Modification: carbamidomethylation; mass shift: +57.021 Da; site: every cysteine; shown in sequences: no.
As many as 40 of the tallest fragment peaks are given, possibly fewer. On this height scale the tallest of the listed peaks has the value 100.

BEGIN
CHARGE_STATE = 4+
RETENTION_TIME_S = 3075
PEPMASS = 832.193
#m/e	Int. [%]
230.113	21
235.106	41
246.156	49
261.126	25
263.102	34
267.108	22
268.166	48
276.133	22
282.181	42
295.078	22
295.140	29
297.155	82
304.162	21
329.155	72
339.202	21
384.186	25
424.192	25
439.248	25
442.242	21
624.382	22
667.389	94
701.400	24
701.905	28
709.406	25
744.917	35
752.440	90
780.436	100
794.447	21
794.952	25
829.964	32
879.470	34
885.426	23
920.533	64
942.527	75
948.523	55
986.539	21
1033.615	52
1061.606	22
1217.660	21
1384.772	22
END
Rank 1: GDRLPLGAPALM[+15.9949]M[+15.9949]SPQAVSPGLVRPDLLHER, almost certain, 99%
Calculated monoisotopic mass: 3324.7435 Da
Matched intensity: 82%
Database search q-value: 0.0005
Observed mass: 3324.743 Da
Ions assigned:
| m/z | ion |
|---|---|
| 304.162 | y2 |
| 667.389 | y5 |
| 879.470 | y7 |
| 701.400 | y12++ |
| 744.917 | y13++ |
| 794.447 | y14++ |
| 829.964 | y15++ |
| 942.527 | y17++ |
| 329.155 | b3 |
| 442.242 | b4 |
| 709.406 | b7 |
| 780.436 | b8 |
| 439.248 | b9++ |
| 948.523 | b10 |
| 1061.606 | b11 |
| 424.192 | y3-NH3 |
| 1384.772 | y12-NH3 |
| 752.440 | a8 |
| 920.533 | a10 |
| 1033.615 | a11 |
| 261.126 | int(LM[+15.9949]) |
| 267.108 | int(HE) |
| 268.166 | int(PLG) |
| 282.181 | int(PAL) |
| 295.078 | int(M[+15.9949]M[+15.9949]) |
| 297.155 | int(PQA) |
| 339.202 | int(PLGA) |
| 384.186 | int(SPQA) |
| 701.905 | y12++ M+1 |
| 794.952 | y14++ M+1 |

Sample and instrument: Protease: trypsin. Frag. method: HCD.